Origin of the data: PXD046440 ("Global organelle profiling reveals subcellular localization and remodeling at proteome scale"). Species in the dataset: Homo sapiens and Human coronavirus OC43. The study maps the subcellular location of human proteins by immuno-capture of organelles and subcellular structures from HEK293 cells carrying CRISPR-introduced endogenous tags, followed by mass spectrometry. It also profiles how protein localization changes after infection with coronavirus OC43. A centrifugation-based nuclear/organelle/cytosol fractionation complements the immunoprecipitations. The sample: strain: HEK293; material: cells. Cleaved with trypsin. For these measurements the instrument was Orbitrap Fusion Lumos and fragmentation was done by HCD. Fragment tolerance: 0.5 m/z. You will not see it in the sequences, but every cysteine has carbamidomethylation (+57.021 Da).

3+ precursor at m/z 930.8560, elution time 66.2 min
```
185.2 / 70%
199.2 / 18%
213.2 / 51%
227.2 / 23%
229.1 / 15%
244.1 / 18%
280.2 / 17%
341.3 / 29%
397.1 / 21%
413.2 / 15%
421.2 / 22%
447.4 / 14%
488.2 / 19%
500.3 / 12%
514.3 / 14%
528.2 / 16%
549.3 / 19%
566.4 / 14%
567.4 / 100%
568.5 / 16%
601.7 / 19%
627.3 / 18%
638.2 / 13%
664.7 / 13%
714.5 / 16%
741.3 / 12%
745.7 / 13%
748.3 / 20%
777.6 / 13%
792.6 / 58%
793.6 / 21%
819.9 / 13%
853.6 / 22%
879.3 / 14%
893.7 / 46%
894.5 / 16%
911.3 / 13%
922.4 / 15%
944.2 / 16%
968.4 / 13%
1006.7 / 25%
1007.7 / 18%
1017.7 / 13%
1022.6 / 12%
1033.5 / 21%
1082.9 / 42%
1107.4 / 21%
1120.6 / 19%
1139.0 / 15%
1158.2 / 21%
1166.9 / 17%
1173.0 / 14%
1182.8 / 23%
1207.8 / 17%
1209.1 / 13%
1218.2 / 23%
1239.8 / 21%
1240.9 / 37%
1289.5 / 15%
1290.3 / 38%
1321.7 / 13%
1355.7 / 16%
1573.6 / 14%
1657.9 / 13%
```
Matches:
* VLVDSLVEDDRTLQSLLTPQ[Deamidated]PPLLK	likely
* VLVDSLVEDDRTLQ[Deamidated]SLLTPQPPLLK	unlikely
The fragments leave the site open.
Species: Homo sapiens | Neutral mass: 2789.546 Da
Fragment matches for the first candidate: 185.2 [a2], 213.2 [b2], 514.3 [b5], 549.3 [y5-H2O], 567.4 [y5], 568.5 [y5 M+1], 627.3 [b6], 792.6 [b14 2+], 853.6 [y15 2+], 911.3 [y16 2+], 968.4 [y17 2+], 1033.5 [y18 2+], 1082.9 [y19 2+], 1120.6 [y10], 1139.0 [y20 2+], 1182.8 [y21 2+], 1207.8 [y11]